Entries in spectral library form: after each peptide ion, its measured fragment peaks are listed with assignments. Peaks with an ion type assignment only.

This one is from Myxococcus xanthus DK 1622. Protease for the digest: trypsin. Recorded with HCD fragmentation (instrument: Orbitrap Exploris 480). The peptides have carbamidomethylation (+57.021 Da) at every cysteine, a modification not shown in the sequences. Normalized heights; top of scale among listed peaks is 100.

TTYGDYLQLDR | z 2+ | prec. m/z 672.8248
290.149=11 <y2>
336.119=20 <internal YGD>
348.157=13 <b3-H2O>
403.231=12 <y3>
514.268=4 <y4-NH3>
531.289=32 <y4>
538.218=3 <b5>
571.776=8 <y9^2>
644.375=32 <y5>
807.437=37 <y6>
922.462=25 <y7>
979.486=100 <y8>
1142.548=89 <y9>
Confidence in the match: firm, 99%

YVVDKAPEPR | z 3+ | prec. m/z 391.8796
255.145=8 <y2-NH3>
263.138=18 <b2>
272.172=70 <y2>
315.167=7 <internal DKA>
343.200=6 <internal VDK>
349.204=26 <y6^2>
397.710=3 <y7-H2O^2>
401.215=5 <y3>
406.717=23 <y7^2>
414.236=26 <internal VDKA>
447.248=8 <y8-H2O^2>
447.744=4 <y8-NH3^2>
456.251=43 <y8^2>
481.234=8 <y4-NH3>
498.265=100 <y4>
505.784=23 <y9^2>
569.304=52 <y5>
697.398=16 <y6>
812.422=19 <y7>
Confidence in the match: firm, 99%

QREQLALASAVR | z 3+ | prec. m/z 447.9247
257.161=5 <y2-NH3>
271.638=21 <b4^2>
274.187=5 <y2>
319.174=5 <b5-H2O^2>
328.180=21 <b5^2>
345.223=11 <y3>
355.188=6 <b6-NH3^2>
363.698=13 <b6^2>
414.206=6 <b3>
432.257=64 <y4>
485.285=8 <y5-H2O>
503.294=100 <y5>
514.272=6 <a4>
525.238=6 <b4-NH3>
542.268=52 <b4>
616.378=76 <y6>
627.361=9 <a5>
638.326=5 <b5-NH3>
655.354=34 <b5>
687.415=23 <y7>
698.396=10 <a6>
708.376=6 <b6-H2O>
709.363=10 <b6-NH3>
726.390=65 <b6>
839.479=8 <b7>
Confidence in the match: firm, 99%